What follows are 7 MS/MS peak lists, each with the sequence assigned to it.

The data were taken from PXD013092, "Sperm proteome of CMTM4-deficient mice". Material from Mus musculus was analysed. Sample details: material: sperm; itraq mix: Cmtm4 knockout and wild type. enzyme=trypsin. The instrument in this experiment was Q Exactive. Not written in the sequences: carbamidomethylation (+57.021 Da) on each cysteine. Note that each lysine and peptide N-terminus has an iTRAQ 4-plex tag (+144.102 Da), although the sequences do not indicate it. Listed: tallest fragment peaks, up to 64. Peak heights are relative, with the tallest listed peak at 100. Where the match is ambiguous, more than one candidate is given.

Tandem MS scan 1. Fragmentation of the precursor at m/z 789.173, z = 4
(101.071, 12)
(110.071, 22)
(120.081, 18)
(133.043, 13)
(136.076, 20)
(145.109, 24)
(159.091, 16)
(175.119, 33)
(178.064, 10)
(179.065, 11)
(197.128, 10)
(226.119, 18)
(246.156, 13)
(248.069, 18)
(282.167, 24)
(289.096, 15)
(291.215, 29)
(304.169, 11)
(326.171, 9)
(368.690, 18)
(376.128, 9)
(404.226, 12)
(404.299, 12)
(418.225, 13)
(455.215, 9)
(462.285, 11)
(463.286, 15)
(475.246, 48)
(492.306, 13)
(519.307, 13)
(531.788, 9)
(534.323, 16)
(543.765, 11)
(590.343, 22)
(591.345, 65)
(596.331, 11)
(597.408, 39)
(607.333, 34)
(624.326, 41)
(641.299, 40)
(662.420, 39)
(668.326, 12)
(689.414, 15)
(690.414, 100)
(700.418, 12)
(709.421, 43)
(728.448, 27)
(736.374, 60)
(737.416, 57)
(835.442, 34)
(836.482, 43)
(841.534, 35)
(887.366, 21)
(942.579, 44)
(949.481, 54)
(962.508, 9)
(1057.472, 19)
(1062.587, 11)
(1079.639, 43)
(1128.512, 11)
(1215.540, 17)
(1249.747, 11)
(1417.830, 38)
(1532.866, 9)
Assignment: HPLDEVNLASCQLDPAGLHTLMPVLLR
Estimated confidence: high, 99%
Modified residues: only the fixed ones | Formula: C136[13C]3H229N38[15N]O40S2 | Explained intensity: 53% | Taxon: Mus musculus
Fragment annotation:
101.071,Imm-Q
110.071,Imm-H
133.043,Imm-C(cam)
145.109,whole tag
175.119,y1
197.128,int PV
226.119,int PAG
248.069,int SC
282.167,b1
289.096,int CQ
304.169,b4(2+)
326.171,int PLD
368.690,b5(2+)
376.128,int SCQ
418.225,b6(2+)
455.215,int PLDE
475.246,b7(2+)
492.306,b3
531.788,b8(2+)
597.408,y5
607.333,b4
668.326,int PLDEVN
700.418,y13-18(2+)
709.421,y13(2+)
728.448,y6
736.374,b5
835.442,b6
841.534,y7
942.579,y8
949.481,b7
1079.639,y9
1249.747,y11
1417.830,y13
1532.866,y14

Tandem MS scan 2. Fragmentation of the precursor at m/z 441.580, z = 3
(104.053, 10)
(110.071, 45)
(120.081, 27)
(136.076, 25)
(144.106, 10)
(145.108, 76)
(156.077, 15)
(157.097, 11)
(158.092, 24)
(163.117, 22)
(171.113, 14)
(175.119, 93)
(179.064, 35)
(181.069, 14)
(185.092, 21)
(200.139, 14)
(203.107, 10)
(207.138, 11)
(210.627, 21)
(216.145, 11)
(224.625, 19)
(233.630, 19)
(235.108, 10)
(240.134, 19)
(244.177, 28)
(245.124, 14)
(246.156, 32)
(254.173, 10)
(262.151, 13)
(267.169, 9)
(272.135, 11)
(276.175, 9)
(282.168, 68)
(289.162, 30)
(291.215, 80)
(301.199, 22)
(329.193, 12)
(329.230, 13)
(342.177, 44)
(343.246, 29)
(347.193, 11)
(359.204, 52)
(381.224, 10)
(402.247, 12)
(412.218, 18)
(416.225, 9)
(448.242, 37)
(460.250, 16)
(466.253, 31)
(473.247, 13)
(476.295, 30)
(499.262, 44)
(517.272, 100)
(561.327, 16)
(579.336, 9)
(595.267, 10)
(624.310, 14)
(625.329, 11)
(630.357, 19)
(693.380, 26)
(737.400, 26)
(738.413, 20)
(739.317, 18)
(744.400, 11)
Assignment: HPSINIGTPSR
Estimated confidence: high, 99%
Modified residues: only the fixed ones | Formula: C54[13C]3H95N18[15N]O17 | Explained intensity: 55% | Taxon: Mus musculus
Fragment annotation:
110.071,Imm-H
145.108,whole tag
157.097,int PS-28
158.092,y1-17
171.113,int IG
175.119,y1
185.092,int PS
224.625,b3-18(2+)
233.630,b3(2+)
245.124,y2-17
254.173,a1
262.151,y2
282.168,b1
342.177,y3-17
347.193,b5(2+)
359.204,y3
412.218,int PSIN
448.242,b3-18
460.250,y4
466.253,b3
499.262,y5-18
517.272,y5
561.327,b4-18
579.336,b4
630.357,y6
693.380,b5
744.400,y7

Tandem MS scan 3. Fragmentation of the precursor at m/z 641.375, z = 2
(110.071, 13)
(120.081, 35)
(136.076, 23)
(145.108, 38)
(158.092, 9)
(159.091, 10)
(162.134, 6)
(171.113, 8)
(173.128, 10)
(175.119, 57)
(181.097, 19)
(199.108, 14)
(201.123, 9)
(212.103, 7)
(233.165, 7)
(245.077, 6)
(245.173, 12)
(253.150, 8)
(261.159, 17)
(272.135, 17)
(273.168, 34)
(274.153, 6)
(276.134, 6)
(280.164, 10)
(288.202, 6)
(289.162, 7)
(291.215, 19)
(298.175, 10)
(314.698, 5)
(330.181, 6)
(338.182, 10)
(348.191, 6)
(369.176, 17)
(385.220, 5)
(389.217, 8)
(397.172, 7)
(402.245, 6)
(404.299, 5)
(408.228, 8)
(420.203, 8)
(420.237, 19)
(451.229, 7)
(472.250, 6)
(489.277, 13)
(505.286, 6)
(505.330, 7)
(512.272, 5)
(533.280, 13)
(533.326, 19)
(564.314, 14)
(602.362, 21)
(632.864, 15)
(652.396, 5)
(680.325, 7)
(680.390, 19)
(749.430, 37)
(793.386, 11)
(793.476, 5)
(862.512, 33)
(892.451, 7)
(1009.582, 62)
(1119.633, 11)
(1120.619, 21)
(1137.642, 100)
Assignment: QFLFLSINR
Estimated confidence: high, 99%
Modified residues: only the fixed ones | Formula: C58[13C]3H96N15[15N]O14 | Explained intensity: 56% | Taxon: Mus musculus
Fragment annotation:
120.081,Imm-F
145.108,whole tag
158.092,y1-17
173.128,int LS-28
175.119,y1
201.123,int LS
233.165,int FL-28
245.173,a1
261.159,int FL
272.135,y2-17
273.168,b1
289.162,y2
330.181,int FLS-18
348.191,int FLS
385.220,y3-17
402.245,y3
408.228,int FLF
420.237,b2
472.250,y4-17
489.277,y4
505.330,a3
533.326,b3
602.362,y5
632.864,precursor-17(2+)
652.396,a4
680.390,b4
749.430,y6
793.476,b5
862.512,y7
1009.582,y8

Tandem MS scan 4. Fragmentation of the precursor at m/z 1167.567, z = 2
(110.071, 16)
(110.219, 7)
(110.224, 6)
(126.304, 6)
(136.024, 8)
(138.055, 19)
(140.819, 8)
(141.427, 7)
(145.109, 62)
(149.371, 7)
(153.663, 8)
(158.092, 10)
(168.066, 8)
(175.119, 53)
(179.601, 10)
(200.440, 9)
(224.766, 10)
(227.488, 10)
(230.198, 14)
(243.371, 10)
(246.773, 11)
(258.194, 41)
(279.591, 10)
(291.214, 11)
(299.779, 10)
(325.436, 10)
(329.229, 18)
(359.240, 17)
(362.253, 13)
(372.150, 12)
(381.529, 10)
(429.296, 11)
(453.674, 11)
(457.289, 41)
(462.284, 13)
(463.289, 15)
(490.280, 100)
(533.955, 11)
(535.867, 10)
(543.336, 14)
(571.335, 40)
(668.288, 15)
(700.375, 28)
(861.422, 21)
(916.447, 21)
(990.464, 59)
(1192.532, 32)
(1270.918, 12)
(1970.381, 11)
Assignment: IAQNESELISDEAQGDMALR
Estimated confidence: high, 99%
Modified residues: only the fixed ones | Formula: C93[13C]3H160N27[15N]O37S | Explained intensity: 65% | Taxon: Mus musculus
Fragment annotation:
145.109,whole tag
158.092,y1-17
175.119,y1
230.198,a1
258.194,b1
329.229,b2
359.240,y3
372.150,int QNE
429.296,a3
457.289,b3
490.280,y4
543.336,a4
571.335,b4
700.375,b5
861.422,y8
916.447,b7
990.464,y9
1192.532,y11

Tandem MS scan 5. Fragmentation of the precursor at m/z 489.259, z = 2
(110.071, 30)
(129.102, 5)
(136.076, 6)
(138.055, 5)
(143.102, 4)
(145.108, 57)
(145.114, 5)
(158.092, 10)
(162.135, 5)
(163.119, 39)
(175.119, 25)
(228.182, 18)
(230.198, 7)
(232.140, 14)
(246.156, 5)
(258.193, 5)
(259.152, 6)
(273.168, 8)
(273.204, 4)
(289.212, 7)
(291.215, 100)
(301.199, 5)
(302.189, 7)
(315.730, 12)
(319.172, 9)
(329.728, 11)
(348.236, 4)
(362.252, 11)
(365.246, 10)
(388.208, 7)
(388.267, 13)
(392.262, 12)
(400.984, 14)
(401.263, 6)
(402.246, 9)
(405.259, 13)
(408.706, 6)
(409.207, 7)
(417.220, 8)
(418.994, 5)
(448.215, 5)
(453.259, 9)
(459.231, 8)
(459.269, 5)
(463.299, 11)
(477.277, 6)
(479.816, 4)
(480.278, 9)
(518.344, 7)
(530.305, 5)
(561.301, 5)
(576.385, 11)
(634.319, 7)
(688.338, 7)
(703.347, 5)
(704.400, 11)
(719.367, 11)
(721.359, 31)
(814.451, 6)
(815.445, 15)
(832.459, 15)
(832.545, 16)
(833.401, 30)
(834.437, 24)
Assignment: NSAIESGR
Estimated confidence: fairly high, 90%
Modified residues: only the fixed ones | Formula: C36[13C]3H68N13[15N]O15 | Explained intensity: 19% | Taxon: Mus musculus
Fragment annotation:
145.108,whole tag
158.092,y1-17
175.119,y1
232.140,y2
259.152,b1
319.172,y3
417.220,b3
448.215,y4
530.305,b4
561.301,y5
719.367,y7

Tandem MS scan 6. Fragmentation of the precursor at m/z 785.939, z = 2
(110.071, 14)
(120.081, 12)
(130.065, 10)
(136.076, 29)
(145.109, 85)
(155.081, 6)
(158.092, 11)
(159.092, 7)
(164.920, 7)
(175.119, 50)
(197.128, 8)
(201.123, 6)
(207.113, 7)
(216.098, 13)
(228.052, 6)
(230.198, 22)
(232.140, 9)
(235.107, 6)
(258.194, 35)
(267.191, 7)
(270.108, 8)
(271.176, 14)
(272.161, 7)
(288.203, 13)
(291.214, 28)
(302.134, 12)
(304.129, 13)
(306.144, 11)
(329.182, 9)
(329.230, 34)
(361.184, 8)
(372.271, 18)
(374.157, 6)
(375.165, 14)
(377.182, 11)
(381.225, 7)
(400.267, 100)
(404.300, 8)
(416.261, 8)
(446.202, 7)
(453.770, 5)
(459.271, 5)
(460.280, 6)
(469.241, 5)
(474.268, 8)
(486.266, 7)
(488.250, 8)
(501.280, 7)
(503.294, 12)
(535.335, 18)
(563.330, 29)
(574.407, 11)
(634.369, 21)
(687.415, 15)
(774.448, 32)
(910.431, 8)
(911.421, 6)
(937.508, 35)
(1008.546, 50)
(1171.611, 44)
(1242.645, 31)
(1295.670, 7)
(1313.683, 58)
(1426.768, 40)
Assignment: IAAYAYSALSQIR
Estimated confidence: high, 99%
Modified residues: only the fixed ones | Formula: C69[13C]3H115N18[15N]O20 | Explained intensity: 73% | Taxon: Mus musculus
Fragment annotation:
136.076,Imm-Y
145.109,whole tag
158.092,y1-17
175.119,y1
201.123,int LS
207.113,int AY-28
216.098,int SQ
230.198,a1
235.107,int AY
258.194,b1
271.176,y2-17
272.161,int SAL
288.203,y2
306.144,int AAY
329.182,int LSQ
329.230,b2
372.271,a3
377.182,int AAYA
400.267,b3
416.261,y3
486.266,y4-17
503.294,y4
535.335,a4
563.330,b4
634.369,b5
687.415,y6
774.448,y7
937.508,y8
1008.546,y9
1171.611,y10
1242.645,y11
1295.670,y12-18
1313.683,y12

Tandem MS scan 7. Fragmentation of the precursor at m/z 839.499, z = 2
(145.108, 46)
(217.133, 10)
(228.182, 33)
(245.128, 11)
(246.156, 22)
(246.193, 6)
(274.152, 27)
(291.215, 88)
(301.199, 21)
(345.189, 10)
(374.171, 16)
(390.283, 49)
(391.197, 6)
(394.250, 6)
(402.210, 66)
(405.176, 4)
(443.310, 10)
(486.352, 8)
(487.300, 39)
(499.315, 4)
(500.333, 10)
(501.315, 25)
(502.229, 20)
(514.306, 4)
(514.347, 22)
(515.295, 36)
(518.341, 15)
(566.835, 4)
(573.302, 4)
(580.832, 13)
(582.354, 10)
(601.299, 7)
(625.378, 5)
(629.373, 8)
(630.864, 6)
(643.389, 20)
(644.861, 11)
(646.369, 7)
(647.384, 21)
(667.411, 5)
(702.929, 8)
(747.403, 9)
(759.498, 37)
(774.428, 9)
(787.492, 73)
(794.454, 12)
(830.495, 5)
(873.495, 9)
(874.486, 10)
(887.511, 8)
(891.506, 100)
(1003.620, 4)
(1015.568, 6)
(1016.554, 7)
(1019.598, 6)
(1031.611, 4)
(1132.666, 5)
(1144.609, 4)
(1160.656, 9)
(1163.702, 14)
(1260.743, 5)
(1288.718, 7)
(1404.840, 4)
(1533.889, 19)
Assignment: EAGLKPFEQVK
Estimated confidence: high, 99%
Modified residues: only the fixed ones | Formula: C69[13C]9H128N17[15N]3O20 | Explained intensity: 83% | Taxon: Mus musculus
Fragment annotation:
145.108,whole tag
217.133,int PF-28
245.128,int PF
246.156,a1
274.152,b1
291.215,y1
345.189,b2
374.171,int PFE
390.283,y2
394.250,b5(2+)
402.210,b3
405.176,int FEQ
443.310,int GLK
487.300,a4
500.333,y3-18
501.315,y3-17
502.229,int PFEQ
514.347,int AGLK
515.295,b4
518.341,y3
580.832,b8(2+)
582.354,y7(2+)
601.299,int PFEQV
629.373,y4-18
644.861,b9(2+)
646.369,int KPFE
647.384,y4
667.411,y9(2+)
702.929,y10(2+)
759.498,a5
787.492,b5
794.454,y5
830.495,precursor-18(2+)
873.495,y6-18
874.486,y6-17
891.506,y6
1003.620,a7
1031.611,b7
1132.666,a8
1160.656,b8
1163.702,y7
1288.718,b9
1404.840,y10